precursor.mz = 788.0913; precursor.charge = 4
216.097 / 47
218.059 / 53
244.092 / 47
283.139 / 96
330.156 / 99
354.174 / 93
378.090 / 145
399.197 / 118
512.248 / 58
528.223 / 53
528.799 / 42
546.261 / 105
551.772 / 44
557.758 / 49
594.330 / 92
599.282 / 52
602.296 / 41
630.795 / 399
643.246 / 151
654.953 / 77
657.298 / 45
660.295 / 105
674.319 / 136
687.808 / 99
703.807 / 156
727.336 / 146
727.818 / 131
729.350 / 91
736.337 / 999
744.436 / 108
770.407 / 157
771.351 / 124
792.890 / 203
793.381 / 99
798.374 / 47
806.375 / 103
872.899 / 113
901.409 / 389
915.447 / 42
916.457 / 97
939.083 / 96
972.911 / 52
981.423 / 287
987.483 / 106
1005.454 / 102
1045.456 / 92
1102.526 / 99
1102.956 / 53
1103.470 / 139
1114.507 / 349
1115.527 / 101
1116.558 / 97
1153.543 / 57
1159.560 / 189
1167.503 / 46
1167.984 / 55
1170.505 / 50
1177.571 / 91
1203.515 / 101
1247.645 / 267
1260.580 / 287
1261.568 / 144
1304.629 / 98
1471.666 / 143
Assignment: GAATASASGAAEDGAC[Carbamidomethyl]GC[Carbamidomethyl]LPNPGTFEEC[Carbamidomethyl]HRK - probable, 90%
Modified residues: carbamidomethylation on C16, carbamidomethylation on C18 and carbamidomethylation on C28
Formula: C126H197N41O48S3
Theoretical neutral mass: 3148.3397 Da
Precursor mass error: -1.1 ppm
Protein: Mitochondrial import receptor subunit TOM40 homolog (TOMM40, O96008)
Taxon: Homo sapiens
Residues whose order the peaks leave open: G1-G9, G14-A15, P22-T24, F25-E26, E27-K31
Labelled peaks: internal ASG = 216.097; internal C[Carbamidomethyl]G = 218.059; internal DGA = 244.092; b4-18 = 283.139; b5-18 = 354.174; internal C[Carbamidomethyl]GC[Carbamidomethyl] = 378.090; b7-18 = 512.248; b8-18 = 599.282; y10^2+ = 630.795; b9 = 674.319; y11^2+ = 687.808; b10-18 = 727.336; y12-17^2+ = 727.818; y5 = 729.350; y12^2+ = 736.337; y13^2+ = 792.890; b11-18 = 798.374; y14^2+ = 872.899; y15^2+ = 901.409; y16-17^2+ = 972.911; y16^2+ = 981.423; y7 = 1005.454; y18^2+ = 1045.456; y19^2+ = 1102.956; y20^2+ = 1167.503; b15-18 = 1170.505; y10 = 1260.580; y12 = 1471.666

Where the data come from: The sample was obtained from Homo sapiens. Deep proteome profiling of two hepatocellular carcinoma cell lines, Hep3B and MHCC97H, for the Chinese Human Proteome Project covering chromosomes 1, 8 and 20. Each cell line lysate was digested and separated into 24 fractions, and each was analysed in two technical replicates. Sample details: run type: fraction series; strain: Hep3B; material: cells; health: hepatocellular carcinoma; method: Q Exactive, data-dependent LC-MS/MS; fraction: fraction 23. Fragmentation by HCD.